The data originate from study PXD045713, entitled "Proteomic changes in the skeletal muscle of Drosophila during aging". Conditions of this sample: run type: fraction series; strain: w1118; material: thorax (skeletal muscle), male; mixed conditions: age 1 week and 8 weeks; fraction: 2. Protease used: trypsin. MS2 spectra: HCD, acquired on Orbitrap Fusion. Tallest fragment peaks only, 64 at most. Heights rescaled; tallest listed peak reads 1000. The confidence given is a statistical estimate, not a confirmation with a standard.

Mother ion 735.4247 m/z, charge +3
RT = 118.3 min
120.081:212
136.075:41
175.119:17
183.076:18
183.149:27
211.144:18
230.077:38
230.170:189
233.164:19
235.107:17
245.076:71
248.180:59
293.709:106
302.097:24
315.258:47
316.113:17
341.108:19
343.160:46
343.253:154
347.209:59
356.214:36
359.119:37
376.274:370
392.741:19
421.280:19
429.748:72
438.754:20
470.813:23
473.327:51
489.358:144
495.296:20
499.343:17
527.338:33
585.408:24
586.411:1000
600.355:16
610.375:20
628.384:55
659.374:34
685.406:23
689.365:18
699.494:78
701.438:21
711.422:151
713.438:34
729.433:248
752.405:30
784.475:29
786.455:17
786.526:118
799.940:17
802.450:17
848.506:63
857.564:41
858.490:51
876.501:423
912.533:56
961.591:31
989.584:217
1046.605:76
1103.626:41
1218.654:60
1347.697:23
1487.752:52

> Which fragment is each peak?
120.081 imm F, 183.149 LP-CO internal, 211.144 LP internal, 230.077 GGD internal, 230.170 cleaved tag, 245.076 DE internal, 293.709 y3^2, 302.097 GDE internal, 315.258 a1, 316.113 DEA internal, 343.160 IGGD internal, 343.253 b1, 359.119 GGDE internal, 376.274 y1, 489.358 y2, 499.343 a3, 527.338 b3, 586.411 y3, 610.375 b4-H2O, 628.384 b4, 699.494 y4, 701.438 a5, 711.422 b5-H2O, 729.433 b5, 786.526 y5, 848.506 a6, 857.564 y6, 858.490 b6-H2O, 876.501 b6, 961.591 a7, 989.584 b7, 1046.605 b8, 1103.626 b9, 1218.654 b10, 1347.697 b11, 1487.752 b13-H2O

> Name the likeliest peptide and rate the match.
[TMT6plex]-LPSTTFIGGDEASLPLK[TMT6plex], probability 99%

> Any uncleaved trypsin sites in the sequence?
No site was missed.

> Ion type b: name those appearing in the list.
b1, b3, b4, b5, b6, b7, b8, b9, b10 and b11.

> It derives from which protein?
2-oxoglutarate dehydrogenase, mitochondrial (Ogdh1, A8JNU6), residues 183 to 199.